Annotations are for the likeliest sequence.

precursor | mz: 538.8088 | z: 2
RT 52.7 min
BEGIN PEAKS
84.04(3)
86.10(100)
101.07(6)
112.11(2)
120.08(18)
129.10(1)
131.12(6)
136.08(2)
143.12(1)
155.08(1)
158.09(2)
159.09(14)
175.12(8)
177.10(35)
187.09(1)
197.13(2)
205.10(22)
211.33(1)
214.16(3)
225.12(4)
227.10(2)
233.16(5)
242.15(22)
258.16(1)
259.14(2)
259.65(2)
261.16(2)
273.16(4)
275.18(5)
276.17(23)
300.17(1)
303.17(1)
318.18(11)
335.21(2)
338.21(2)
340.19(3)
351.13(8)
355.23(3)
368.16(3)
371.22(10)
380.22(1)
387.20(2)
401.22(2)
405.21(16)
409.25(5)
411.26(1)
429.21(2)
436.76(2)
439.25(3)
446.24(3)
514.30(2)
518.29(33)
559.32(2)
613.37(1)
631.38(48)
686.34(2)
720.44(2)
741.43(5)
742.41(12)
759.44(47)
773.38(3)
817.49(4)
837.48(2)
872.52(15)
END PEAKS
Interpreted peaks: 86.10 [L/I immonium], 631.38 [y5+], 759.44 [y6+], 177.10 [a2+], 518.29 [y4+], 276.17 [y2+], 205.10 [b2+], 242.15 [int IQ], 120.08 [F immonium], 405.21 [y3+], 872.52 [y7+], 742.41 [y6-NH3+], 318.18 [b3+], 371.22 [y6-H2O++], 175.12 [y1+], 101.07 [Q immonium], 233.16 [int FI-CO], 741.43 [y6-H2O+], 446.24 [b4+], 84.04 [E-H2O immonium], 355.23 [int IQL], 214.16 [int IQ-CO], 559.32 [b5+], 436.76 [y7++], 259.14 [y2-NH3+], 261.16 [int FI], 259.65 [y4++], 387.20 [y3-H2O+], 429.21 [b4-NH3+], 158.09 [y1-NH3+], 258.16 [y2-H2O+], 300.17 [b3-H2O+], 380.22 [y6++], 187.09 [b2-H2O+], 613.37 [y5-H2O+]
Peptide call: GFIQLLETR [high]
Mods: none
Molecular formula: C49H81N13O14
Mass error: +0.4 ppm
Intensity explained: 84%
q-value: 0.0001
Source protein: Uncharacterized protein sll0936 (sll0936, P72861)
Organism: Synechocystis sp.
Measured neutral mass: 1075.603 Da

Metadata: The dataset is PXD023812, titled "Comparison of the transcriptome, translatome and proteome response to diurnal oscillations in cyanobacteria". The sample originates from Synechocystis sp. PCC 6803 substr. GT-I. Sample conditions: strain: PCC 6803 substrain GT-I; material: cells; medium: BG-11; setting: turbidostat photobioreactor, artificial day-night light regime, 7% CO2. Protease used: trypsin. The peptide ions were fragmented by HCD; the mass spectrometer was Q Exactive HF.